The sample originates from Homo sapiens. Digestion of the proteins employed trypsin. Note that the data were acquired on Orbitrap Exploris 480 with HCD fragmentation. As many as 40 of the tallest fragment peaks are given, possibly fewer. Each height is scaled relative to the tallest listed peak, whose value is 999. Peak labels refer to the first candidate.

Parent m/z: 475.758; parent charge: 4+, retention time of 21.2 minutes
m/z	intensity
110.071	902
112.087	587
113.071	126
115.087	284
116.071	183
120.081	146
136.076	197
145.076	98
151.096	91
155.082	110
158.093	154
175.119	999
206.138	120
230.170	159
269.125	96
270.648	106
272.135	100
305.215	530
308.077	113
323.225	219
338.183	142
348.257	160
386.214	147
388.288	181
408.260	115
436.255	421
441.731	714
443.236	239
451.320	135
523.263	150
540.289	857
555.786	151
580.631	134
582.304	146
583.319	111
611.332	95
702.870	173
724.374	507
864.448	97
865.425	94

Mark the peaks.
175.119 y1; 386.214 y3; 443.236 y4; 540.289 y5; 270.648 y5 2+; 441.731 y8 2+; 555.786 y10 2+; 436.255 b1; 158.093 y1-NH3; 272.135 y2-NH3; 523.263 y5-NH3; 864.448 y8-H2O; 865.425 y8-NH3; 724.374 y13-NH3 2+; 408.260 a1; 155.082 int PG; 269.125 int GPN; 583.319 int PTRLD; 112.087 imm R-NH3; 305.215 whole tag

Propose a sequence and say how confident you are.
  (+304.21)-MPTRLDGERPGPNR | 99%